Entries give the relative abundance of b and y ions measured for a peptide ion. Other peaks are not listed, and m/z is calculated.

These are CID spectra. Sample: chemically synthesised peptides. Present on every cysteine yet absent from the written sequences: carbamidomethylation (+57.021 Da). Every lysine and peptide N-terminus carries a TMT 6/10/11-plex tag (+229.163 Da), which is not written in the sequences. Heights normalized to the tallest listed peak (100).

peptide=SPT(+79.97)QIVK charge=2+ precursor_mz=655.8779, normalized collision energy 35
497.780 Th / 100.00 <y6^2+>
716.487 Th / 93.02 <y4>
475.344 Th / 54.98 <y2>
376.276 Th / 52.00 <y1>
317.202 Th / 38.99 <b1>
836.412 Th / 37.99 <b5>
588.428 Th / 32.01 <y3>
935.480 Th / 23.00 <b6>
897.501 Th / 20.00 <y5>
595.269 Th / 18.99 <b3>
994.554 Th / 18.99 <y6>
414.255 Th / 11.00 <b2>
449.254 Th / 9.00 <y5^2+>
358.747 Th / 5.00 <y4^2+>
723.328 Th / 5.00 <b4>

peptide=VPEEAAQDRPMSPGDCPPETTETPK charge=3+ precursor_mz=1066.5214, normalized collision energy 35
905.514 Th / 100.00 <y6>
1435.163 Th / 33.01 <y24^2+>
1388.693 Th / 32.01 <y10>
473.328 Th / 18.99 <y2>
985.451 Th / 16.00 <b16^2+>
1034.557 Th / 15.00 <y7>
1312.594 Th / 14.00 <b22^2+>
986.963 Th / 11.00 <y16^2+>
376.276 Th / 9.00 <y1>
329.239 Th / 8.00 <b1>
1033.977 Th / 8.00 <b17^2+>
1257.594 Th / 8.00 <y21^2+>
1228.662 Th / 7.00 <y9>
1322.115 Th / 7.00 <y22^2+>
574.376 Th / 6.00 <y3>
703.419 Th / 6.00 <y4>
1411.644 Th / 6.00 <b24^2+>
613.322 Th / 5.00 <b9^2+>
727.369 Th / 5.00 <b11^2+>
804.466 Th / 5.00 <y5>
872.917 Th / 5.00 <y14^2+>
1131.609 Th / 5.00 <y8>
1147.025 Th / 5.00 <b19^2+>
770.885 Th / 4.00 <b12^2+>
826.451 Th / 4.00 <b6>
1363.118 Th / 4.00 <b23^2+>
555.334 Th / 3.00 <b3>
614.835 Th / 3.00 <y9^2+>
684.377 Th / 3.00 <b4>
829.401 Th / 3.00 <y13^2+>
954.509 Th / 3.00 <b7>
1069.536 Th / 3.00 <b8>
1186.557 Th / 3.00 <y19^2+>
755.414 Th / 2.00 <b5>
819.411 Th / 2.00 <b13^2+>
1222.075 Th / 2.00 <y20^2+>
1225.637 Th / 2.00 <b9>
1386.636 Th / 2.00 <y23^2+>
1503.720 Th / 2.00 <y11>
1657.794 Th / 2.00 <y13>
1809.864 Th / 2.00 <b15>
1972.919 Th / 2.00 <y16>
694.850 Th / 1.00 <y10^2+>
1122.527 Th / 1.00 <y18^2+>
1197.549 Th / 1.00 <b20^2+>
1322.690 Th / 1.00 <b10>
1540.763 Th / 1.00 <b12>

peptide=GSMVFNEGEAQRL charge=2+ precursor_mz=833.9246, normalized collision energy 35
802.405 Th / 100.00 <y7>
768.377 Th / 33.01 <b12^2+>
673.363 Th / 14.00 <y6>
604.333 Th / 10.00 <b4>
994.487 Th / 9.00 <b7>
1180.551 Th / 9.00 <b9>
487.299 Th / 7.00 <y4>
751.401 Th / 7.00 <b5>
505.264 Th / 6.00 <b3>
865.444 Th / 6.00 <b6>
1063.517 Th / 6.00 <y9>
374.224 Th / 5.00 <b2>
916.448 Th / 4.00 <y8>
1162.585 Th / 3.00 <y10>
1380.658 Th / 3.00 <y12>
401.706 Th / 2.00 <y7^2+>
690.832 Th / 2.00 <y12^2+>
1051.508 Th / 2.00 <b8>
1251.588 Th / 2.00 <b10>
1293.626 Th / 2.00 <y11>
1379.646 Th / 2.00 <b11>
287.192 Th / 1.00 <b1>
288.203 Th / 1.00 <y2>
416.262 Th / 1.00 <y3>
616.341 Th / 1.00 <y5>
647.316 Th / 1.00 <y11^2+>

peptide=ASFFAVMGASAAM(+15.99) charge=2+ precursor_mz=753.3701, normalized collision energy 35
852.482 Th / 100.00 <b6>
654.259 Th / 93.11 <y7>
983.522 Th / 75.84 <b7>
682.376 Th / 58.61 <b4>
1111.581 Th / 58.61 <b9>
1269.650 Th / 41.39 <b11>
523.218 Th / 37.92 <y6>
1198.613 Th / 34.47 <b10>
1340.687 Th / 27.58 <b12>
395.159 Th / 20.69 <y4>
237.090 Th / 17.24 <y2>
535.308 Th / 13.79 <b3>
1040.544 Th / 13.79 <b8>
308.127 Th / 10.35 <y3>
466.197 Th / 6.90 <y5>
824.364 Th / 6.90 <y9>
971.432 Th / 6.90 <y10>
301.207 Th / 3.45 <b1>
388.239 Th / 3.45 <b2>

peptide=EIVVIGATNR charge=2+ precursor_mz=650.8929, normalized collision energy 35
942.573 Th / 100.00 <y9>
670.434 Th / 95.02 <b4>
571.365 Th / 93.02 <b3>
829.489 Th / 87.01 <y8>
359.213 Th / 85.99 <b1>
472.297 Th / 77.98 <b2>
783.518 Th / 70.02 <b5>
730.421 Th / 66.99 <y7>
518.268 Th / 50.00 <y5>
631.352 Th / 47.00 <y6>
840.539 Th / 37.01 <b6>
911.576 Th / 33.01 <b7>
1126.667 Th / 20.00 <b9>
1012.624 Th / 16.00 <b8>
461.247 Th / 7.00 <y4>
289.162 Th / 4.00 <y2>
471.790 Th / 4.00 <y9^2+>
390.210 Th / 2.00 <y3>
365.714 Th / 1.00 <y7^2+>

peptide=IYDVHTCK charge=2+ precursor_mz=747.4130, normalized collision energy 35
621.345 Th / 100.00 <b3>
873.481 Th / 64.99 <y5>
720.413 Th / 34.01 <b4>
637.354 Th / 33.01 <y3>
774.413 Th / 31.01 <y4>
1151.572 Th / 25.00 <y7>
536.306 Th / 18.01 <y2>
343.254 Th / 17.00 <b1>
376.276 Th / 15.00 <y1>
988.508 Th / 15.00 <y6>
857.472 Th / 14.00 <b5>
576.289 Th / 10.00 <y7^2+>
506.318 Th / 9.00 <b2>
958.520 Th / 8.00 <b6>
387.710 Th / 3.00 <y4^2+>
1118.550 Th / 3.00 <b7>
429.240 Th / 2.00 <b5^2+>
559.779 Th / 2.00 <b7^2+>
479.763 Th / 1.00 <b6^2+>
494.758 Th / 1.00 <y6^2+>

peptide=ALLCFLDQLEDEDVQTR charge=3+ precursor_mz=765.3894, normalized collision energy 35
747.363 Th / 100.00 <y6>
947.559 Th / 45.15 <b6>
991.433 Th / 40.26 <y8>
674.305 Th / 37.82 <y11^2+>
404.225 Th / 35.38 <y3>
618.321 Th / 31.72 <y5>
862.390 Th / 31.72 <y7>
687.406 Th / 29.27 <b4>
730.847 Th / 25.61 <y12^2+>
527.375 Th / 24.39 <b3>
834.474 Th / 14.64 <b5>
503.294 Th / 13.42 <y4>
276.167 Th / 12.19 <y2>
1190.644 Th / 12.19 <b8>
1062.586 Th / 10.98 <b7>
414.291 Th / 8.54 <b2>
884.396 Th / 7.32 <y14^2+>
301.207 Th / 6.10 <b1>
552.762 Th / 6.10 <y9^2+>
616.791 Th / 6.10 <y10^2+>
940.938 Th / 6.10 <y15^2+>
1303.728 Th / 6.10 <b9>
1432.771 Th / 6.10 <b10>
431.699 Th / 4.88 <y7^2+>
1104.517 Th / 4.88 <y9>
496.220 Th / 3.66 <y8^2+>
804.381 Th / 3.66 <y13^2+>
997.480 Th / 3.66 <y16^2+>
1232.575 Th / 3.66 <y10>
1791.867 Th / 3.66 <b13>
374.185 Th / 1.22 <y6^2+>
1347.602 Th / 1.22 <y11>